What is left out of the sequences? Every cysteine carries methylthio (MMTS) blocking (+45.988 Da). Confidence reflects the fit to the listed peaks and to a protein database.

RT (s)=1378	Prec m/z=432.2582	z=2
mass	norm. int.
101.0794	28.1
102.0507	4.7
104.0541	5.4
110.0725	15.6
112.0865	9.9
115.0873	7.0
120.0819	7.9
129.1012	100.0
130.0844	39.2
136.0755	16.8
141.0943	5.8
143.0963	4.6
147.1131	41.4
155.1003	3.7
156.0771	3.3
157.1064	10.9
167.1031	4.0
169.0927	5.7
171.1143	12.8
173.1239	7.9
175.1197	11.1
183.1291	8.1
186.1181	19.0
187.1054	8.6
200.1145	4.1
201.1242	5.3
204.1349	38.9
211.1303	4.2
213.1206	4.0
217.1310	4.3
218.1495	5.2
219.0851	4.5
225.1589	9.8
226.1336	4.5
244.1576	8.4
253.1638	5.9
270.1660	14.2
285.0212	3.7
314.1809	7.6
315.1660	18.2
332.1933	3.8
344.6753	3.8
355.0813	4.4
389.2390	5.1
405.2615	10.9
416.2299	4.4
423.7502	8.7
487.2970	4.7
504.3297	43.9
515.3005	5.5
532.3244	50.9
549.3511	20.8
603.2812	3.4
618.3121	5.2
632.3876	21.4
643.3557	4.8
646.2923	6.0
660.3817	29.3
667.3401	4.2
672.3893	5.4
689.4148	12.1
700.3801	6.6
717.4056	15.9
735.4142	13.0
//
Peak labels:
y1 +K	147.1131
y2 +G	204.1349
y3 +Q	332.1933
b4	532.3244
b5 +Q	660.3817
b6 +G	717.4056
y1-H2O	129.1012
y1-NH3	130.0844
y2-NH3	187.1054
y3-H2O	314.1809
y3-NH3	315.1660
b2-NH3	253.1638
b3-NH3	416.2299
b4-NH3	515.3005
b5-NH3	643.3557
b6-NH3	700.3801
a3	405.2615
a4	504.3297
a5	632.3876
a6	689.4148
precursor-NH3^2+	423.7502
immonium R-NH3	112.0865
immonium Y	136.0755
Best candidate: RLYVQGK
Probability: 85%
Lower-ranked matches: something else (prob. 15%)
PTMs: none; Chemical formula: C39H66N12O10; Error: -0.7 ppm; Matched intensity: 62%; Backbone bonds with an ion: 3 of 6; Neutral mass: 862.502 Da

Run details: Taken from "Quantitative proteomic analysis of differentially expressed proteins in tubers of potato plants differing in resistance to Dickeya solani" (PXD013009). Organism: Solanum tuberosum. The sample: material: tuber tissue. The sample was digested using trypsin. Spectra from Q Exactive.